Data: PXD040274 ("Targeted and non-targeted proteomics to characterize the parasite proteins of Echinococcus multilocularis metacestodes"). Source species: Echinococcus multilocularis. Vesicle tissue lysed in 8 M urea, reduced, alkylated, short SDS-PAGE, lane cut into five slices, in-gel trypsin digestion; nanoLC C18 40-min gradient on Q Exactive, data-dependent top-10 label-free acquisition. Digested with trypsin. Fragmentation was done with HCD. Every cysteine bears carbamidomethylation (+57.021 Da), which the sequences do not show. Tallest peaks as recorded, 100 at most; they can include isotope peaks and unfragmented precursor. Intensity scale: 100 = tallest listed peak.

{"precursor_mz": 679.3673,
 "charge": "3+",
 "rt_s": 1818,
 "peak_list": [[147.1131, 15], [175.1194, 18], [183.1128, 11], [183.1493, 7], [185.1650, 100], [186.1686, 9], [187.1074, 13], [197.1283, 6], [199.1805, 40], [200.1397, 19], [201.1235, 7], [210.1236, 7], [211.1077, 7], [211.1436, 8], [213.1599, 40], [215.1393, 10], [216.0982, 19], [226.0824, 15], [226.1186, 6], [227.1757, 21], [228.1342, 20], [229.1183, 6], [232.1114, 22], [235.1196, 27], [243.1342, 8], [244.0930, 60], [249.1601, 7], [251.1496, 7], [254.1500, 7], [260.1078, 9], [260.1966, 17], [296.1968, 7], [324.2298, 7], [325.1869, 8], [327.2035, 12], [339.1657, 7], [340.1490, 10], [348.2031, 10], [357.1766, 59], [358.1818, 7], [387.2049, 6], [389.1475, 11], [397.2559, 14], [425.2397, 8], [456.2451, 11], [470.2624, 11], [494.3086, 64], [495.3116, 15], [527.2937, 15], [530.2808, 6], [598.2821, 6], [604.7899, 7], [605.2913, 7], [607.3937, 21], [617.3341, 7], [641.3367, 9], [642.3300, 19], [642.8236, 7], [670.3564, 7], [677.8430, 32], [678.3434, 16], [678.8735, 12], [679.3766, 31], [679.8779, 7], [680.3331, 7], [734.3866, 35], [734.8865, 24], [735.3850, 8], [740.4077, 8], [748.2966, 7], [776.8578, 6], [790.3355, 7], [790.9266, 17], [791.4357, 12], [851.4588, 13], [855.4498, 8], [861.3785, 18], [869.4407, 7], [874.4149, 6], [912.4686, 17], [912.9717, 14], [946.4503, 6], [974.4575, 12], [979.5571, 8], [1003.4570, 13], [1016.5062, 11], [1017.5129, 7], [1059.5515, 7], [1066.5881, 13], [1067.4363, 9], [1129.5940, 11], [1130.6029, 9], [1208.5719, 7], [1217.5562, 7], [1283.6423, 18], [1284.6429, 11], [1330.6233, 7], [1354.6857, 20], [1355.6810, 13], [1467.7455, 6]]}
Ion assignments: 147.11: y1 | 260.20: y2 | 397.26: y3 | 494.31: y4 | 607.39: y5 | 851.46: y7 | 979.56: y8 | 1066.59: y9 | 1283.64: y11 | 642.33: y11++ | 1354.69: y12 | 734.39: y13++ | 790.93: y14++ | 855.45: y15++ | 912.47: y16++ | 213.16: b2 | 327.20: b3 | 456.25: b4 | 185.17: a2 | 339.17: int(LNE-H2O) | 348.20: int(IPH) | 357.18: int(LNE) | 470.26: int(LNEI) | 186.17: a2 iso1 | 358.18: int(LNE) iso1 | 495.31: y4 iso1 | 734.89: y13++ iso1 | 735.39: y13++ iso2 | 912.97: y16++ iso1 | 1284.64: y11 iso1 | 1355.68: y12 iso1
Assignment: VLNEIIAGCSKEDIPHLK
How sure: almost certain, 99%
Not ruled out: n/a
PTMs: only the fixed ones
Molecular formula: C89H150N24O28S
Precursor error: +1.4 ppm
Explained intensity: 45%
Backbone bonds with an ion: 14 of 17
Protein: Annexin (EmuJ_000925300, A0A068YE52)
Residues: 138-155
Species: Echinococcus multilocularis
Measured neutral mass: 2035.080 Da